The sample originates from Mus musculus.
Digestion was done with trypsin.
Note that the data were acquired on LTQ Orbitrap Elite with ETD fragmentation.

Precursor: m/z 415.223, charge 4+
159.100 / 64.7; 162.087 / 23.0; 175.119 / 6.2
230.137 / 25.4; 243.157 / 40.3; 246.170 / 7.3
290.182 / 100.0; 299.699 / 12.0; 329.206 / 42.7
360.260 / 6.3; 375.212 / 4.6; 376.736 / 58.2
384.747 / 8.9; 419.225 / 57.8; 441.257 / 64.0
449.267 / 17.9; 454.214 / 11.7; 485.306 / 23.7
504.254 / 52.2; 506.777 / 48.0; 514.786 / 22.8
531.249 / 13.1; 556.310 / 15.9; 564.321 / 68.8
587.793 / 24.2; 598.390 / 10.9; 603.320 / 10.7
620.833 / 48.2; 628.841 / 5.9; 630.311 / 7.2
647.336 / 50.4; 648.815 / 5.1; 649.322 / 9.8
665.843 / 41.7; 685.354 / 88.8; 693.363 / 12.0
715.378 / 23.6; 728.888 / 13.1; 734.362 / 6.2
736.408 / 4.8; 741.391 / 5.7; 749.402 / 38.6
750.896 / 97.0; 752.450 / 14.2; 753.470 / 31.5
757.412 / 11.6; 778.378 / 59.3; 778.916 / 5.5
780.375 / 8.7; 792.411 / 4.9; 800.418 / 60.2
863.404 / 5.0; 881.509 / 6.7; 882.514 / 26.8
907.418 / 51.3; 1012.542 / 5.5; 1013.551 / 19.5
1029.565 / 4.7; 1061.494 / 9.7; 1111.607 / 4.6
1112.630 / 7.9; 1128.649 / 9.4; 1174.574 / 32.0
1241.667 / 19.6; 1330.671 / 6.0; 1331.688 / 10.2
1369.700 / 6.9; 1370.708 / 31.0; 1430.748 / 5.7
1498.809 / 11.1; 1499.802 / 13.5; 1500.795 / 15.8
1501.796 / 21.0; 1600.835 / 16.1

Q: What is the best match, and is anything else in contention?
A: SGKEEVMEGPLRVAR
Match probability: 99%

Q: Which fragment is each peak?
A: c3 (290.18), c14++ (750.90), z12++ (685.35), z1 (159.10), z8++ (441.26), c7 (778.38), z7++ (376.74), c4 (419.23), c8 (907.42), c6 (647.34), z11++ (620.83), z9++ (506.78), z3 (329.21), c12++ (665.84), z4++ (243.16), z13++ (749.40), c11 (1174.57), z7+H (753.47), z12+H (1370.71), z8+H (882.51), z2 (230.14), c11++ (587.79), z4 (485.31), c13++ (715.38), c2 (162.09), c14 13C (1501.80), z11+H (1241.67), z9+H (1013.55), z10++ (556.31), c14 (1500.80), z13+H 13C (1499.80), c10++ (531.25), z5++ (299.70), c8++ (454.21), z13+H (1498.81), z5 (598.39), c10 (1061.49), z10+H (1112.63), z12 (1369.70), z8 (881.51), y1 (175.12), c12 (1330.67), z9 (1012.54), z10 (1111.61)

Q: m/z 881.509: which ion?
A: You are looking at z8 at m/z 881.509, which corresponds to the last 8 residues (EGPLRVAR), charge 1+.

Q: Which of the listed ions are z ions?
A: z1, z2, z3, z4, z5, z7, z8, z9, z10, z11, z12 and z13.

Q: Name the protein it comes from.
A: Intercellular adhesion molecule 5 (Icam5, Q60625), residues 529 to 543.